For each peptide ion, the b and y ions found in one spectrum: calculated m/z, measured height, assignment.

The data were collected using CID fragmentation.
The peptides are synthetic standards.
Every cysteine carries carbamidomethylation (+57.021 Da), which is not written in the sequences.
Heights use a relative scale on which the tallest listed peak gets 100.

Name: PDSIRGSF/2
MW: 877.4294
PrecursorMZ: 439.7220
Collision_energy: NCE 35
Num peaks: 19
166.086 30 y1
213.087 33 b2
253.118 14 y2
285.156 5 b5 2+
290.166 1 y5 2+
300.119 9 b3
310.140 4 y3
313.666 4 b6 2+
333.682 5 y6 2+
357.182 36 b7 2+
391.196 4 y7 2+
413.203 5 b4
466.241 15 y4
569.304 7 b5
579.325 14 y5
626.326 10 b6
666.357 100 y6
713.358 18 b7
781.384 48 y7

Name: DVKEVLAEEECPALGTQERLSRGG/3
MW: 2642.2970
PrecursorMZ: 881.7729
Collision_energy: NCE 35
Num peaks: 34
323.193 2 y6 2+
343.198 1 b3
442.740 1 b8 2+
472.240 6 b4
489.278 1 y5
530.778 3 y10 2+
571.309 6 b5
587.320 3 y11 2+
622.839 2 y12 2+
645.379 3 y6
651.798 2 b11 2+
671.365 17 y13 2+
684.393 7 b6
700.324 1 b12 2+
735.843 3 b13 2+
751.381 22 y14 2+
755.430 6 b7
774.422 2 y7
792.385 3 b14 2+
815.902 26 y15 2+
820.895 1 b15 2+
871.419 4 b16 2+
935.449 6 b17 2+
944.945 49 y17 2+
980.463 97 y18 2+
1013.515 3 b9
1037.005 100 y19 2+
1078.020 6 b19 2+
1086.539 69 y20 2+
1142.558 8 b10
1151.061 74 y21 2+
1178.078 1 b21 2+
1215.108 8 y22 2+
1302.588 2 b11

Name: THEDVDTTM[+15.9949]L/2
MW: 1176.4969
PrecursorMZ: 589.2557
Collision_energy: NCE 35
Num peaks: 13
239.114 4 b2
279.137 39 y2
380.185 24 y3
450.191 4 b8 2+
481.233 16 y4
483.183 14 b4
523.708 100 b9 2+
582.252 18 b5
596.260 12 y5
697.279 25 b6
798.326 27 b7
899.374 51 b8
1046.410 20 b9

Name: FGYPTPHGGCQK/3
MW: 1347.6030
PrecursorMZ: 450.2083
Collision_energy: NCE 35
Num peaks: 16
205.097 13 b2
343.656 2 y6 2+
368.160 26 b3
392.182 11 y7 2+
400.690 13 b7 2+
429.201 2 b8 2+
435.202 4 y3
442.706 3 y8 2+
491.232 100 y9 2+
492.223 48 y4
549.245 4 y5
566.261 6 b5
572.764 55 y10 2+
601.756 64 b11 2+
686.304 1 y6
783.357 4 y7

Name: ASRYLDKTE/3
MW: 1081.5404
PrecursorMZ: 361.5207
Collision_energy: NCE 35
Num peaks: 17
148.060 2 y1
159.076 7 b2
239.624 2 b4 2+
246.619 3 y4 2+
249.108 3 y2
296.166 33 b5 2+
303.161 5 y5 2+
315.178 5 b3
353.680 7 b6 2+
377.203 7 y3
417.727 2 b7 2+
462.743 49 y7 2+
468.251 10 b8 2+
478.241 8 b4
492.230 79 y4
506.259 100 y8 2+
605.314 5 y5

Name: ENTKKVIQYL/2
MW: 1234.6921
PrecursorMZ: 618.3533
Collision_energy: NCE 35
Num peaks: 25
244.093 5 b2
295.165 24 y2
301.169 2 b5 2+
345.140 8 b3
350.703 1 b6 2+
382.239 2 y6 2+
407.245 6 b7 2+
423.224 8 y3
446.287 6 y7 2+
471.274 17 b8 2+
473.235 17 b4
496.811 36 y8 2+
536.308 18 y4
552.806 100 b9 2+
553.832 44 y9 2+
601.330 37 b5
635.376 4 y5
700.399 24 b6
763.471 20 y6
813.483 49 b7
891.566 16 y7
941.541 44 b8
992.614 7 y8
1104.605 5 b9
1106.657 3 y9

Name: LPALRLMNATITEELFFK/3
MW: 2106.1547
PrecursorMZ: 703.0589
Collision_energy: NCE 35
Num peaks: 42
276.187 1 b5 2+
277.670 2 y4 2+
282.181 3 b3
294.181 8 y2
332.729 1 b6 2+
342.192 1 y5 2+
395.265 2 b4
398.249 7 b7 2+
441.250 17 y3
455.271 3 b8 2+
457.237 7 y7 2+
490.789 8 b9 2+
513.779 5 y8 2+
541.313 25 b10 2+
551.366 6 b5
554.334 8 y4
564.303 2 y9 2+
597.855 16 b11 2+
599.821 3 y10 2+
648.379 9 b12 2+
656.843 11 y11 2+
664.450 6 b6
683.376 18 y5
722.363 1 y12 2+
777.421 16 b14 2+
778.905 2 y13 2+
795.491 6 b7
812.419 31 y6
833.963 12 b15 2+
856.956 1 y14 2+
907.498 9 b16 2+
909.534 6 b8
913.467 100 y7
949.016 53 y16 2+
980.571 13 b9
997.543 27 y17 2+
1026.551 29 y8
1081.619 14 b10
1127.598 14 y9
1194.703 6 b11
1198.635 3 y10
1312.678 4 y11

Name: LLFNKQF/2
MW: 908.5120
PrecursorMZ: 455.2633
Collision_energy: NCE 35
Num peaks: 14
166.086 10 y1
227.175 35 b2
294.145 1 y2
342.179 14 y5 2+
372.724 3 b6 2+
374.244 6 b3
398.721 3 y6 2+
422.240 2 y3
488.287 2 b4
536.283 11 y4
616.382 4 b5
683.351 100 y5
744.440 20 b6
796.435 3 y6

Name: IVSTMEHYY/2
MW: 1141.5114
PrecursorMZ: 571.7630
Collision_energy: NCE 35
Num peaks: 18
182.081 3 y1
213.160 23 b2
300.192 3 b3
345.145 3 y2
401.239 2 b4
465.687 4 y7 2+
481.226 8 b8 2+
482.203 5 y3
515.221 2 y8 2+
532.280 5 b5
611.246 11 y4
661.323 2 b6
742.286 10 y5
798.381 3 b7
843.334 8 y6
930.366 100 y7
961.445 6 b8
1029.435 3 y8

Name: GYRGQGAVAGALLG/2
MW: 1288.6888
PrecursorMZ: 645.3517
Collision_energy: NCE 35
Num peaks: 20
302.207 2 y3
377.193 2 b3
430.266 2 y5
459.233 1 b10 2+
494.752 16 b11 2+
501.303 9 y6
535.309 2 y12 2+
551.294 54 b12 2+
562.273 5 b5
600.372 6 y7
607.836 100 b13 2+
616.841 46 y13 2+
619.295 2 b6
690.332 4 b7
789.400 15 b8
860.437 8 b9
913.510 2 y11
917.459 3 b10
988.496 12 b11
1101.580 8 b12

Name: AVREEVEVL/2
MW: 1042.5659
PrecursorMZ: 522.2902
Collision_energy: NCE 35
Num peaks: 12
231.170 7 y2
327.214 3 b3
342.687 2 b6 2+
360.213 2 y3
407.209 11 b7 2+
456.257 1 b4
456.743 100 b8 2+
459.281 1 y4
585.299 2 b5
684.367 8 b6
813.410 29 b7
912.479 15 b8

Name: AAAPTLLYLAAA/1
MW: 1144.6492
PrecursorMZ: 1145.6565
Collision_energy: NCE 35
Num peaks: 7
638.387 3 b7
801.451 10 b8
914.535 55 b9
932.545 5 y9
985.572 88 b10
1003.582 2 y10
1056.609 100 b11